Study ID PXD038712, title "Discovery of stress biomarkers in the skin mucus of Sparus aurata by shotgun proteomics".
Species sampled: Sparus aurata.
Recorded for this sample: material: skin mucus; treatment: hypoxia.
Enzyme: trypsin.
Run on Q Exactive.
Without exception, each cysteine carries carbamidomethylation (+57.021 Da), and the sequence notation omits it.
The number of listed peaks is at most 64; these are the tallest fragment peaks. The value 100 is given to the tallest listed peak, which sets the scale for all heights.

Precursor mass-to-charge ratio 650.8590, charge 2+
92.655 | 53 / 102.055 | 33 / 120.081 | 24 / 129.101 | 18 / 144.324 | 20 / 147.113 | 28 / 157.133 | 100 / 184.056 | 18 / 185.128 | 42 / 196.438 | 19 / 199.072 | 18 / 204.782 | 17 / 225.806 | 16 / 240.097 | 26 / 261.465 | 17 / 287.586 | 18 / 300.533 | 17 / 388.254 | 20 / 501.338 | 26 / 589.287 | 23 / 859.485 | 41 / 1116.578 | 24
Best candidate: AIEQTEQLQLK
Estimated confidence: 99%
PTMs: none
Molecular formula: C56H97N15O20
Precursor mass error: +0.0 ppm
Bonds covered: 5 of 10
Protein: Myosin tail domain-containing protein (LOC115593208, A0A671VLB5)
Position in protein: 894-904
Species: Sparus aurata
Residues whose order the peaks leave open: A1-I2, E3-Q4, T5-Q7, Q9-L10
Fragment matches: y1 147.113 | y3 388.254 | y4 501.338 | y7 859.485 | y9 1116.578 | b2 185.128 | y1-H2O 129.101 | a2 157.133 | E immonium 102.055